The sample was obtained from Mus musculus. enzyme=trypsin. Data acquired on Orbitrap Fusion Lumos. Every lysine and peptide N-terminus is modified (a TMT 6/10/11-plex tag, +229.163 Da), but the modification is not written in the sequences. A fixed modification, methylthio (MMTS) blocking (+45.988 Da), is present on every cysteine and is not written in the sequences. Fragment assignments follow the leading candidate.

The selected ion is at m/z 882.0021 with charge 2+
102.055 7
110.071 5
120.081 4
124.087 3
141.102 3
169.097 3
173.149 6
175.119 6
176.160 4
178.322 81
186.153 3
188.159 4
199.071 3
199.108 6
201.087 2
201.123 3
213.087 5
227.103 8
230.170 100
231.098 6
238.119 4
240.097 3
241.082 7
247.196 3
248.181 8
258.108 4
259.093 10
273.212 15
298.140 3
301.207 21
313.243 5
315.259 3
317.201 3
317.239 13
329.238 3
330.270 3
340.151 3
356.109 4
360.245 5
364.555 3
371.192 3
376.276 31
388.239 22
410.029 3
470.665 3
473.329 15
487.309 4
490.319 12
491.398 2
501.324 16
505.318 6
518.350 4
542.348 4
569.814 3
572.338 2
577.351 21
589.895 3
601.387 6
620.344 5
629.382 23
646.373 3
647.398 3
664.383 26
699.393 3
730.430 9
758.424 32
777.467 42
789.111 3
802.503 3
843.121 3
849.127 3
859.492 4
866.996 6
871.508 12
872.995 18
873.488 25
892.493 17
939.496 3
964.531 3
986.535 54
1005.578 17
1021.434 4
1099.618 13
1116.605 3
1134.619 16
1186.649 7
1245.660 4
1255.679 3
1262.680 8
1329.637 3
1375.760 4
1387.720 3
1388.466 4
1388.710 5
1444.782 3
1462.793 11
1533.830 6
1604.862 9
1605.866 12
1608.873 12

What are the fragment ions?
- y1, 376.276
- y2, 490.319
- y3, 577.351
- y4, 664.383
- y5, 777.467
- y6, 892.493
- y7, 1005.578
- y8, 1134.619
- y9, 1262.680
- y10, 1375.760
- y11, 1462.793
- b1, 301.207
- b2, 388.239
- b3, 501.324
- b4, 629.382
- b5, 758.424
- b6, 871.508
- b7, 986.535
- b8, 1099.618
- b9, 1186.649
- b11, 1387.720
- y4-H2O, 646.373
- y8-H2O, 1116.605
- y9-NH3, 1245.660
- y11-H2O, 1444.782
- b10-H2O, 1255.679
- a1, 273.212
- a2, 360.245
- a3, 473.329
- a4, 601.387
- a5, 730.430
- parent-H2O++, 872.995
- parent-NH3++, 873.488
- int. SL, 201.123
- int. QE-H2O, 240.097
- int. QE, 258.108
- int. LQE, 371.192
- E immonium, 102.055
- intact tag, 230.170

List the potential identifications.
ASLQELDLSSNK
Confidence: 99%

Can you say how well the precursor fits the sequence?
Expected m/z 882.0012; deviation +1.0 ppm.

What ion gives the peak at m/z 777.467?
m/z 777.467: y5, the last 5 residues (LSSNK), charge 1+.